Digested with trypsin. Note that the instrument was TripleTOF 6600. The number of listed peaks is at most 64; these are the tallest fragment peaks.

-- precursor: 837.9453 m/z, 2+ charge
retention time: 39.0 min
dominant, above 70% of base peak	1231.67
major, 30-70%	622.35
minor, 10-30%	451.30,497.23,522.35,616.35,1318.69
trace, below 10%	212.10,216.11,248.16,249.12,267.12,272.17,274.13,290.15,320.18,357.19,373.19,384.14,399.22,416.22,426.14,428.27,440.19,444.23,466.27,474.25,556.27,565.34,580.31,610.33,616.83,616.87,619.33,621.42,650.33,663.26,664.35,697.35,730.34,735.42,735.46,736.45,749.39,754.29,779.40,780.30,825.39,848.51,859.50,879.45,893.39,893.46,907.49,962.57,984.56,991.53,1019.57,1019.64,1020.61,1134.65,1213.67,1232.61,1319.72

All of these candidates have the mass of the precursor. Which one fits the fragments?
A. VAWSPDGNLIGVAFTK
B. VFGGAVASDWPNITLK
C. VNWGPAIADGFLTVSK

VAWSPDGNLIGVAFTK, listed as A.

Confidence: 99%
Marked peaks: y12 1231.67, y6 622.35, y12(2+) 616.35, y13 1318.69, PDGNL internal 497.23, y10 1019.57, y7 735.46, y4 466.27, y5 565.34, y11 1134.65, y15-H2O(2+) 779.40, b3 357.19, a4 416.22, y8 848.51, y9 962.57, b4 444.23, FT internal 249.12, y2 248.16, y12-H2O 1213.67